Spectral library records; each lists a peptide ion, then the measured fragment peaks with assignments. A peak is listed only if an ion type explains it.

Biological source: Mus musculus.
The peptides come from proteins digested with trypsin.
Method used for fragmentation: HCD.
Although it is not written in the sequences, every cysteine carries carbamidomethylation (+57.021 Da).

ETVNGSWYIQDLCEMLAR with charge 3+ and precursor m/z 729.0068
159.092 (1000) W immonium
175.119 (379) y1+
246.156 (198) y2+
357.176 (158) int(IQD)
359.239 (151) y3+
490.280 (279) y4+
619.325 (337) y5+
756.328 (154) b7-H2O+
779.351 (905) y6+
892.436 (413) y7+
919.395 (171) b8-H2O+
1007.464 (665) y8+
1118.488 (175) y9-NH3+
1135.522 (628) y9+
Confidence: firm